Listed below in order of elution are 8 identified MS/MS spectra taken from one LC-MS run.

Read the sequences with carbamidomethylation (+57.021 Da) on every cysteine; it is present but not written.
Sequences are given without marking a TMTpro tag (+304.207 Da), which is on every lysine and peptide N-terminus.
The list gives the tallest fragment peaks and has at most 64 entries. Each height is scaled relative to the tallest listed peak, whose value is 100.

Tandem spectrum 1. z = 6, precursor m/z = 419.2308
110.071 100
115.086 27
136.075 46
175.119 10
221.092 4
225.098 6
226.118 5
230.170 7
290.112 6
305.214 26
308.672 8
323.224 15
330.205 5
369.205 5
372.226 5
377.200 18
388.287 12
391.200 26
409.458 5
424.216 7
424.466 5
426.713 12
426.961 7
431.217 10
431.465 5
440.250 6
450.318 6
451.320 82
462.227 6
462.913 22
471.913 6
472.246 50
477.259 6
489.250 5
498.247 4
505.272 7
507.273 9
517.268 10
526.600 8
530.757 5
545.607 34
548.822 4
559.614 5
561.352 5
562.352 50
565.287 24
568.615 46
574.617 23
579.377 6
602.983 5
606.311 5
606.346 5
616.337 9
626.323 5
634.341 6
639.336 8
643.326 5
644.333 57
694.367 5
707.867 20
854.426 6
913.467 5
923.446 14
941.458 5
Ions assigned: y1 +K at 451.320, y2 +Q at 579.377, y7 2+ at 548.822, b2 +DS at 507.273, b3 +H at 644.333, b4 2+ +H at 391.200, b9 2+ at 639.336, b10 2+ +H at 707.867, b10 3+ at 472.246, b11 3+ +Y at 526.600, b12 3+ +G at 545.607, b13 3+ +S at 574.617, y2-NH3 at 562.352, y3-NH3 2+ at 330.205, b3-H2O at 626.323, a3 at 616.337, internal YG at 221.092, internal SH at 225.098, internal PQ at 226.118, internal PARTAH at 634.341, imm. H at 110.071, imm. Y at 136.075, whole tag at 305.214
Top candidate: DSHHPARTAHYGSLPQK
Estimated confidence: 99%
Molecular formula: C98[13C]14H174N30[15N]4O31
Calculated mass: 2509.3435 Da
Neutral mass: 2509.341 Da

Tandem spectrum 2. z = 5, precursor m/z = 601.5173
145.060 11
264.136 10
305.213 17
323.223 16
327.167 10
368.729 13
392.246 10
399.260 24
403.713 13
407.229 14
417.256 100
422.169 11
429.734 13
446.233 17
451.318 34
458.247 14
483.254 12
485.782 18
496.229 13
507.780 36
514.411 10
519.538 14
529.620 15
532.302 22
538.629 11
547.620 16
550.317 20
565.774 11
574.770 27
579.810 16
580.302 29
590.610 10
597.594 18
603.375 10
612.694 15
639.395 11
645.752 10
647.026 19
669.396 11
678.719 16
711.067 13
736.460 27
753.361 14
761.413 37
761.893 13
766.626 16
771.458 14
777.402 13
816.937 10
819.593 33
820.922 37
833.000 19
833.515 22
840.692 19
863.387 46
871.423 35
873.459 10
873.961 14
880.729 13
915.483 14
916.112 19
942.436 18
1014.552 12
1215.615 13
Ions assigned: y1 +K at 451.318, y3 +ST at 639.395, y4 +P at 736.460, y4 2+ at 368.729, y5 +P at 833.515, y5 2+ at 417.256, b3 +TGS at 550.317, b6 +PGG at 761.413, b8 +PG at 915.483, b9 +V at 1014.552, b12 +SGG at 1215.615, b3-H2O at 532.302, whole tag at 305.213
Top candidate: TGSPGGPGVSGGSPAGGAGGGSSGLPPSTK
Estimated confidence: 90%
Molecular formula: C114[13C]14H209N33[15N]4O45
Calculated mass: 3002.5554 Da
Neutral mass: 3002.550 Da

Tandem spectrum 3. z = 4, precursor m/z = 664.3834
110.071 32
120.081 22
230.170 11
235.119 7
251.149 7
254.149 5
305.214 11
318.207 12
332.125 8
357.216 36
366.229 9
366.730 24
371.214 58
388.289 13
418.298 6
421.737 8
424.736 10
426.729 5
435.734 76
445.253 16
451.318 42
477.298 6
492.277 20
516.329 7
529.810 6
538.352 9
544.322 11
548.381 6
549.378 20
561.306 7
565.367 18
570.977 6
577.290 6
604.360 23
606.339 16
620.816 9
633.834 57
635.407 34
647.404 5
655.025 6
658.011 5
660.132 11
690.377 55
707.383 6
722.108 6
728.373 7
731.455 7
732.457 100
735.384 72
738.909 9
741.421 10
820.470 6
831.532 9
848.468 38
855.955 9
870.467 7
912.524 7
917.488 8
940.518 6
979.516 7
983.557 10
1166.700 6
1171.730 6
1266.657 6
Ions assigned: y1 +K at 451.318, y2 +S at 538.352, y3 +P at 635.407, y3 2+ at 318.207, y4 +P at 732.457, y4 2+ at 366.730, y5 +V at 831.532, b1 +L at 418.298, b3 +EG at 604.360, b4 +H at 741.421, b4 2+ at 371.214, b5 +E at 870.467, b5 2+ at 435.734, b6 +L at 983.557, b6 2+ at 492.277, b9 +PAD at 1266.657, b9 2+ at 633.834, b10 2+ +L at 690.377, b11 2+ +P at 738.909, b13 2+ +PH at 855.955, b13 3+ at 570.977, b5-H2O 2+ at 426.729, p-NH3 4+ at 660.132, internal PH at 235.119, internal HL at 251.149, internal LPPH at 445.253, internal PPHLV at 544.322, imm. H at 110.071, whole tag at 305.214
Top candidate: LEGHELPADLPPHLVPPSK
Estimated confidence: 99%
Molecular formula: C110[13C]14H198N26[15N]4O33
Calculated mass: 2653.5089 Da
Neutral mass: 2653.504 Da

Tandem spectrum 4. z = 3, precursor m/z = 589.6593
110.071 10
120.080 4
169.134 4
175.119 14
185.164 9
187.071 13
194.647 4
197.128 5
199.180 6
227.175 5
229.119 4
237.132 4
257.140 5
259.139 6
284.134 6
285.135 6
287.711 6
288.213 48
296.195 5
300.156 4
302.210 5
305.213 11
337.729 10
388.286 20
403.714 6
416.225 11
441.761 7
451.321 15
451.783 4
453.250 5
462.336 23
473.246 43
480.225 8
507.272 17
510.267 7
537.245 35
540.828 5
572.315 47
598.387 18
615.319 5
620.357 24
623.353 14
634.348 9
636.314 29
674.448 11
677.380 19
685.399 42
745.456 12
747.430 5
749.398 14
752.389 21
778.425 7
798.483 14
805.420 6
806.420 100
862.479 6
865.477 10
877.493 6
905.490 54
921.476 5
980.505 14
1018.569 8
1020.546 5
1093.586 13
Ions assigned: y1 +R at 175.119, y4 +GM(ox)T at 480.225, y5 +G at 537.245, y6 +V at 636.314, y7 +L at 749.398, y8 +I at 862.479, b2 +SD at 507.272, b3 +I at 620.357, b4 +G at 677.380, b5 +E at 806.420, b6 +V at 905.490, b7 +I at 1018.569, y2-NH3 at 259.139, y4-CH4SO at 416.225, y5-CH4SO at 473.246, y6-CH4SO at 572.315, y7-CH4SO at 685.399, y8-CH4SO at 798.483, a5 at 778.425, a6 at 877.493, internal IGE at 300.156, whole tag at 305.213
Top candidate: SDIGEVILVGGM(ox)TR
Estimated confidence: 99%
Molecular formula: C69[13C]7H132N18[15N]2O25S
Calculated mass: 1765.9569 Da
Neutral mass: 1765.956 Da

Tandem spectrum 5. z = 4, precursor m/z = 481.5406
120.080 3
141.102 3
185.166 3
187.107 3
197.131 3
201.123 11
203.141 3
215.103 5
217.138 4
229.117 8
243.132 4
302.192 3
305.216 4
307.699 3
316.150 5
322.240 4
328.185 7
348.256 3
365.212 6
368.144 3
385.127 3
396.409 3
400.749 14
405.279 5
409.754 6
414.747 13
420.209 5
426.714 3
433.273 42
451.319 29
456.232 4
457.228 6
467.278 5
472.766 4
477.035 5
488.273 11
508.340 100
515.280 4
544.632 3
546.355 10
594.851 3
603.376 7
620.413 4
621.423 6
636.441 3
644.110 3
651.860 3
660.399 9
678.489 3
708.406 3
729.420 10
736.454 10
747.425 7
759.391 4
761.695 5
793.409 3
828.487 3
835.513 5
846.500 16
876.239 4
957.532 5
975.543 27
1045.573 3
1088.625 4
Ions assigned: y1 +K at 451.319, y2 +G at 508.340, y3 +I at 621.423, y4 +D at 736.454, y5 +V at 835.513, b1 +Q at 433.273, b2 +L at 546.355, b3 +G at 603.376, b4 +G at 660.399, b5 +S at 747.425, b6 +V at 846.500, b7 +E at 975.543, b8 +L at 1088.625, y5-NH3 2+ at 409.754, b5-H2O at 729.420, b6-H2O at 828.487, b7-H2O at 957.532, a1 at 405.279, p-H2O 4+ at 477.035, internal SV at 187.107, internal VE-CO at 201.123, internal VD at 215.103, internal VE at 229.117, internal EL at 243.132, internal SVE at 316.150, internal LVD at 328.185, internal ELVD at 457.228, whole tag at 305.216
Top candidate: QLGGSVELVDIGK
Estimated confidence: 99%
Molecular formula: C73[13C]14H149N17[15N]4O26
Calculated mass: 1922.1334 Da
Neutral mass: 1922.133 Da

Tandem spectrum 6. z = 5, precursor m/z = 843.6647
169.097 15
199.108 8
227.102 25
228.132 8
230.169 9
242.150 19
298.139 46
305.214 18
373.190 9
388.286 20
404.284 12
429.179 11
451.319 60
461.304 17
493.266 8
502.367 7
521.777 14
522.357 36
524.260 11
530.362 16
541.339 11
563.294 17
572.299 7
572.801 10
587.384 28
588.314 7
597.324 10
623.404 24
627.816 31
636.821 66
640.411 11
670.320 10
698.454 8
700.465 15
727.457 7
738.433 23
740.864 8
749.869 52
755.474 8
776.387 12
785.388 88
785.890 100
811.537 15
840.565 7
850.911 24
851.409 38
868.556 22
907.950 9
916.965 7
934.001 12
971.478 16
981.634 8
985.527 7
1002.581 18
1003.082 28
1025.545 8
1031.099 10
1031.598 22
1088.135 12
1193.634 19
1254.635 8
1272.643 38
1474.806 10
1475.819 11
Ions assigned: y1 +K at 451.319, y2 +A at 522.357, y3 +T at 623.404, y4 +D at 738.433, y7 +GTE at 1025.545, y9 +PA at 1193.634, y9 2+ at 597.324, y12 +PAL at 1474.806, y14 2+ +PK at 1002.581, y15 2+ +G at 1031.099, b1 +V at 404.284, b2 +H at 541.339, b3 +V at 640.411, b6 +SEE at 985.527, b6 2+ at 493.266, b7 2+ +G at 521.777, b8 2+ +T at 572.299, b9 +E at 1272.643, b9 2+ at 636.821, b11 2+ +PE at 749.869, b12 2+ +A at 785.388, b13 2+ +M at 850.911, b15 2+ +LQ at 971.478, y9-H2O 2+ at 588.314, b8-H2O 2+ at 563.294, b9-H2O at 1254.635, b9-H2O 2+ at 627.816, b11-H2O 2+ at 740.864, b12-H2O 2+ at 776.387, internal PA at 169.097, internal EP-CO at 199.108, internal EP at 227.102, internal QV at 228.132, internal LQ at 242.150, internal PEA at 298.139, internal MLQ at 373.190, internal PEAM at 429.179, internal PK-CO at 502.367, internal PK at 530.362, internal GPK at 587.384, internal PEAMLQ at 670.320, internal PKPA at 698.454, internal LGPK at 700.465, internal PKPAL at 811.537, whole tag at 305.214, b8 2+ isotope at 572.801, b12 2+ isotope at 785.890, b13 2+ isotope at 851.409, y14 2+ isotope at 1003.082, y15 2+ isotope at 1031.598, y12 isotope at 1475.819
Top candidate: VHVSEEGTEPEAMLQVLGPKPALPAGTEDTAK
Estimated confidence: 99%
Molecular formula: C167[13C]21H308N40[15N]6O59S
Calculated mass: 4213.2762 Da
Neutral mass: 4213.287 Da

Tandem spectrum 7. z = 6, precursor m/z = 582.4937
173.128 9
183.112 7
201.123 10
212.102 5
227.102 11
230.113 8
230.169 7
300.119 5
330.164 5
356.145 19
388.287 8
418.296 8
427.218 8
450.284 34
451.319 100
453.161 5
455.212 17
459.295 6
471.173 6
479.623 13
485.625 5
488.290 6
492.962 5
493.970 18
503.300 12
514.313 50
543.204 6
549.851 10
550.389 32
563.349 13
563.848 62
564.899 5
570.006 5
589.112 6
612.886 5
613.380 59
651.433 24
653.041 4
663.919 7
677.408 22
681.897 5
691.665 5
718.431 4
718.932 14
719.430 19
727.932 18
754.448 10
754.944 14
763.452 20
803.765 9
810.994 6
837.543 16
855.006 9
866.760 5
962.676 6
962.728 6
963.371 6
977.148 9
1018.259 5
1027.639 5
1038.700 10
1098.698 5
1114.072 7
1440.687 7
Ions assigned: y1 +K at 451.319, y2 +V at 550.389, y3 +T at 651.433, b5 2+ at 450.284, b6 2+ +Q at 514.313, b7 2+ +V at 563.848, b8 2+ +V at 613.380, b9 2+ +Q at 677.408, b10 2+ +T at 727.932, b11 2+ +A at 763.452, b10-H2O 2+ at 718.932, b11-H2O 2+ at 754.448, b11-NH3 2+ at 754.944, b12-H2O 2+ at 810.994, internal LS-CO at 173.128, internal LS-H2O at 183.112, internal LS at 201.123, internal QT-H2O at 212.102, internal PE at 227.102, internal QT at 230.113, internal LSE at 330.164, internal PEE at 356.145, internal PEEV at 455.212, internal DPEE at 471.173, b10-H2O 2+ isotope at 719.430
Top candidate: RPLIDQVVQTALSETQDPEEVSVTVK
Estimated confidence: 90%
Molecular formula: C140[13C]14H259N35[15N]4O51
Calculated mass: 3488.9223 Da
Neutral mass: 3488.919 Da

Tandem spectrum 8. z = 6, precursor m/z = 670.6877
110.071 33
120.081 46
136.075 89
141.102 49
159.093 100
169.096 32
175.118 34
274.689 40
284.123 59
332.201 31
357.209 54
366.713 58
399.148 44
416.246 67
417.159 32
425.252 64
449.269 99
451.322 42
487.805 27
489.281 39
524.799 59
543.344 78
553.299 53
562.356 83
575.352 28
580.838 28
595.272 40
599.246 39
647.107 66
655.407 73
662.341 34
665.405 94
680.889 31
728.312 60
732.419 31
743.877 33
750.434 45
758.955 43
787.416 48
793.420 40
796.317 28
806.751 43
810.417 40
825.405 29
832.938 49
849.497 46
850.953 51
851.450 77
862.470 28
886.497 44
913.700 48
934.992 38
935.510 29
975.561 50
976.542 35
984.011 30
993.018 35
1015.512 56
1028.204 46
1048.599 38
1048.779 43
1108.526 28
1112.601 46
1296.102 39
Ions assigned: y1 +R at 175.118, y5 at 575.352, y8 +DAT at 862.470, y9 +L at 975.561, y10 +H at 1112.601, y16 2+ at 850.953, y18 2+ +PA at 934.992, b2 +GS at 449.269, b3 +I at 562.356, b5 +TS at 750.434, b6 +V at 849.497, b8 +QA at 1048.599, y15-H2O 2+ at 793.420, y19-NH3 2+ at 984.011, b5-H2O at 732.419, internal PAD at 284.123, imm. H at 110.071, imm. F at 120.081, imm. Y at 136.075, y16 2+ isotope at 851.450
Top candidate: GSITSVQAIYVPADDLTDPAPATTFAHLDATTVLSR
Estimated confidence: 90%
Molecular formula: C172[13C]7H285N43[15N]2O59
Calculated mass: 4018.0860 Da
Neutral mass: 4018.083 Da

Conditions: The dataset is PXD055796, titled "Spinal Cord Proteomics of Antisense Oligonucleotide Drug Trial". The biological material was derived from Homo sapiens. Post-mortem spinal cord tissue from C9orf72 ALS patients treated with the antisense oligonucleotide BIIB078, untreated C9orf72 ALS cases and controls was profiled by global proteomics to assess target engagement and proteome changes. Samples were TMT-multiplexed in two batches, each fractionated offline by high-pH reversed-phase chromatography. The sample: run type: fraction series; material: spinal cord tissue; extract: high-pH reversed-phase peptide fraction; fraction: 87. Cleavage enzyme: trypsin. The instrument was Orbitrap Astral, and the fragmentation method was HCD.